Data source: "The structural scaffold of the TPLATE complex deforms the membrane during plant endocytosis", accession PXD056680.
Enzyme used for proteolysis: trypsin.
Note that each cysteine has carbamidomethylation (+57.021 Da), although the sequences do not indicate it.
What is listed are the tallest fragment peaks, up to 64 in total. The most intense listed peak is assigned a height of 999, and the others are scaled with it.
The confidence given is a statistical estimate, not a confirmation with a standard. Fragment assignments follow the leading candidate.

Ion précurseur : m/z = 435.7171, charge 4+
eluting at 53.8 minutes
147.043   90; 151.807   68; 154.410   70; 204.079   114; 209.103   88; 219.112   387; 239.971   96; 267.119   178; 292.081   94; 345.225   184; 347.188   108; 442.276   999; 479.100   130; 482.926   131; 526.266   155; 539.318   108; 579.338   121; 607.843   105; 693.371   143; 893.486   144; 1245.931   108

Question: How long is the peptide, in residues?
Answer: The peptide is 15 residues long.

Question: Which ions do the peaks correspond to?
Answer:
- y3 +GIR, 345.23
- y4 +P, 442.28
- y5 +H, 579.34
- y6 +N, 693.37
- y6 2+, 347.19
- y8 +SL, 893.49
- y10 2+ +AI, 539.32
- y11 2+ +H, 607.84
- y14 3+ +MCA, 526.27
- a2, 267.12
- AH internal, 209.10

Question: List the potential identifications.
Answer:
1. YMCAHAISLNHPGIR	0.99